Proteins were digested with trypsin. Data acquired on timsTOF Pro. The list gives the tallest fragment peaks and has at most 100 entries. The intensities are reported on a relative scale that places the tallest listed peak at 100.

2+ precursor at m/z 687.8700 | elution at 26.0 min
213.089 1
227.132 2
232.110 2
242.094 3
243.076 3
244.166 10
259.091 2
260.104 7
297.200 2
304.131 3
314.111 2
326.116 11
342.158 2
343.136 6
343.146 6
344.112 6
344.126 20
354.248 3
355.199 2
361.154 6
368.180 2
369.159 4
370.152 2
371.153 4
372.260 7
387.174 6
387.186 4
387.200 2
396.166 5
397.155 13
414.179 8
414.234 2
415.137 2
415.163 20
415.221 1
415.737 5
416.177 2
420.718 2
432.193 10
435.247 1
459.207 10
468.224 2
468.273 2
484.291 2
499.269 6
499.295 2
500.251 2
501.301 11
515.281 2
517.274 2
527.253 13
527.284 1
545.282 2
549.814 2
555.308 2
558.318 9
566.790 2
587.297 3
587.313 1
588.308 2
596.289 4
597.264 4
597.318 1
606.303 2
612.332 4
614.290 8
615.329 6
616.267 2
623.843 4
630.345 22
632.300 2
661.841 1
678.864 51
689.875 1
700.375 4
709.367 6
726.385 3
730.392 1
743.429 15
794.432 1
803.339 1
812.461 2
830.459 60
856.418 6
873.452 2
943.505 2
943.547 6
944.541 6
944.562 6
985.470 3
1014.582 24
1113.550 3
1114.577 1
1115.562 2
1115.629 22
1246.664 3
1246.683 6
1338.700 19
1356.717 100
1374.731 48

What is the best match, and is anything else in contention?
1. QMTALSIEEKPK (99%)

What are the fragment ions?
y2 244.17, y3 372.26, y4 501.30, y5 630.35, y6 743.43, y7 830.46, y7^2 415.74, y8 943.55, y9 1014.58, y10 1115.63, y10^2 558.32, y11 1246.66, y11^2 623.84, b2 260.10, b3 361.15, b4 432.19, b5 545.28, b6 632.30, y3-H2O 354.25, y5-H2O 612.33, y7-H2O 812.46, y10-NH3^2 549.81, y11-NH3^2 615.33, b2-H2O 242.09, b2-NH3 243.08, b3-H2O 343.15, b3-NH3 344.13, b4-H2O 414.18, b4-NH3 415.16, b6-H2O 614.29, b8-H2O 856.42, b9-H2O 985.47, b10-H2O 1113.55, b11-NH3^2 606.30, a2 232.11, precursor-H2O^2 678.86, precursor 1374.73, int. EE 259.09, int. MTA 304.13, int. EKP 355.20, int. EEK 387.19, int. SIEE 459.21

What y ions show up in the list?
y2, y3, y4, y5, y6, y7, y8, y9, y10 and y11.

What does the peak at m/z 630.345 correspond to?
m/z 630.345 corresponds to y5, i.e. the last 5 residues (EEKPK), charge 1+.